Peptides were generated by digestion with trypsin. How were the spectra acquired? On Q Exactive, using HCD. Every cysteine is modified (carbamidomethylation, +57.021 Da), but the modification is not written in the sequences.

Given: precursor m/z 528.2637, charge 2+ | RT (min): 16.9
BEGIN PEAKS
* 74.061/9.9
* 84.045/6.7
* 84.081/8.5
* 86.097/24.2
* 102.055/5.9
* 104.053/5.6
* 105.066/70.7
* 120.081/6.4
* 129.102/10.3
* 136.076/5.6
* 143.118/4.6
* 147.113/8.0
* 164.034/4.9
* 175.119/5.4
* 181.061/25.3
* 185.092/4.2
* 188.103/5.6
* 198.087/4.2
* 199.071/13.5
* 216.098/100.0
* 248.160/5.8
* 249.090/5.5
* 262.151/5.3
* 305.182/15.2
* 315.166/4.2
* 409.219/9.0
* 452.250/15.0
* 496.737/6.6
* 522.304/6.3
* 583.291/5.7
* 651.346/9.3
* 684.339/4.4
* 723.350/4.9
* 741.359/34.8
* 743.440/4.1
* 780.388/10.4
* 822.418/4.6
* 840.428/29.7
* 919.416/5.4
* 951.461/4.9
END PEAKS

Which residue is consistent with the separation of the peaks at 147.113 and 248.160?
A difference of 101.047 is observed; it matches threonine (T), residue mass 101.048.

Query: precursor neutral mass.
The calculation (m/z − 1.00728) × 2 returns 1054.513 Da.

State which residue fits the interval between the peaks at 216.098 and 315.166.
The observed gap, 99.068, agrees with the residue mass of valine (V), 99.068.

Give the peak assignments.
y1+ +K: 147.113
y2+ +T: 248.160
y3+ +G: 305.182
y4+ +F: 452.250
y5+ +M: 583.291
y6+ +T: 684.339
y7+ +G: 741.359
y8+ +V: 840.428
b2+ +SQ: 216.098
b3+ +V: 315.166
y1-H2O+: 129.102
y7-H2O+: 723.350
y8-H2O+: 822.418
y9-NH3+: 951.461
b2-H2O+: 198.087
b2-NH3+: 199.071
a2+: 188.103
immonium T: 74.061
immonium Q-NH3: 84.045
immonium K-NH3: 84.081
immonium M: 104.053
immonium F: 120.081

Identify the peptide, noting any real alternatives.
  SQVGTMFGTK (prob. 0.99)

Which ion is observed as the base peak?
That peak, m/z 216.098, is b2+: the first 2 residues (SQ), charge 1+.

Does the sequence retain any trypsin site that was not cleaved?
No missed cleavages.

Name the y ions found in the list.
y1, y2, y3, y4, y5, y6, y7 and y8.

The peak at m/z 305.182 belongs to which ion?
The peak at m/z 305.182 is y3+: the last 3 residues (GTK), charge 1+.